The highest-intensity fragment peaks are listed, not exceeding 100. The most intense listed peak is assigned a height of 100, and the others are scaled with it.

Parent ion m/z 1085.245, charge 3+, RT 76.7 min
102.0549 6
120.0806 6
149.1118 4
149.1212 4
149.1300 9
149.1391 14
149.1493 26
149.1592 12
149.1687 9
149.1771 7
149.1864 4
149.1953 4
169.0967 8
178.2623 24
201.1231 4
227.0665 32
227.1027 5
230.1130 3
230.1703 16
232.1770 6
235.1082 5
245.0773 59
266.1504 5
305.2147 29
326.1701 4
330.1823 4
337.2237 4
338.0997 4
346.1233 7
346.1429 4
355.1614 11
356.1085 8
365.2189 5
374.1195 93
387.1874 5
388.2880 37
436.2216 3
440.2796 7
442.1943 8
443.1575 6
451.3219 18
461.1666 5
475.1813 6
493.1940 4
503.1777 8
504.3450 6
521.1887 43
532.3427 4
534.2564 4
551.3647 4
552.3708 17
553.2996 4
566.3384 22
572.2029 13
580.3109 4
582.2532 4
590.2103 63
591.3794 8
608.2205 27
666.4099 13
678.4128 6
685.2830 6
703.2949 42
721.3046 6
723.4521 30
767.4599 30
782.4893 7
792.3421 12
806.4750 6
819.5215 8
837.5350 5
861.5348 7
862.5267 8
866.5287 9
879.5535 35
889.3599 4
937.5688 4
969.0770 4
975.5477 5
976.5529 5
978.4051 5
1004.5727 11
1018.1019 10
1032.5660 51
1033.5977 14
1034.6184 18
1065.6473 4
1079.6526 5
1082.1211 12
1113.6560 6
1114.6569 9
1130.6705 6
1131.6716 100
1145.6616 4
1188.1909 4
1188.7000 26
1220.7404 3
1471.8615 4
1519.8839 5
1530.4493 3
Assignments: 451.3219 (y1) | 552.3708 (y2) | 666.4099 (y3) | 767.4599 (y4) | 866.5287 (y5) | 937.5688 (y6) | 1034.6184 (y7) | 1131.6716 (y8) | 566.3384 (y8^2) | 782.4893 (y9^2) | 861.5348 (y11^2) | 969.0770 (y13^2) | 1033.5977 (y14^2) | 1082.1211 (y15^2) | 245.0773 (b2) | 374.1195 (b3) | 521.1887 (b4) | 608.2205 (b5) | 721.3046 (b6) | 792.3421 (b7) | 978.4051 (b9) | 1113.6560 (y8-18) | 1114.6569 (y8-17) | 227.0665 (b2-18) | 356.1085 (b3-18) | 503.1777 (b4-18) | 590.2103 (b5-18) | 703.2949 (b6-18) | 889.3599 (b8-18) | 102.0549 (a1) | 346.1233 (a3) | 493.1940 (a4) | 169.0967 (internal-PA) | 201.1231 (internal-SL) | 227.1027 (internal-PE) | 235.1082 (internal-FS) | 266.1504 (internal-PPA) | 355.1614 (internal-PEQ) | 365.2189 (internal-PPAV) | 387.1874 (internal-SLAD) | 442.1943 (internal-PEQS) | 504.3450 (internal-AK[TMTpro]) | 580.3109 (internal-PPAVTN) | 591.3794 (internal-SAK[TMTpro]) | 678.4128 (internal-SSAK[TMTpro]) | 120.0806 (immonium F) | 305.2147 (whole tag)
Proposed peptide: [Acetyl]-SDEFSLADALPEQSSAK[TMTpro]PPAVTNTK[TMTpro]
Confidence: confident, 99%
Elemental formula: C130[13C]14H231N31[15N]4O49
Explained intensity: 62%
Backbone bonds with an ion: 20 of 24
Protein match: MAPK-interacting and spindle-stabilizing protein-like (Mapk1ip1l, Q8BH93)
Species: Mus musculus

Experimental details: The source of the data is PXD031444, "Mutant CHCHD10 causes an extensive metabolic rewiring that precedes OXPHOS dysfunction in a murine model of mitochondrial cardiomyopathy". The sample derives from Mus musculus. Experimental condition: material: heart. Proteins were digested with trypsin. MS/MS on Orbitrap Fusion Lumos, fragmentation by HCD.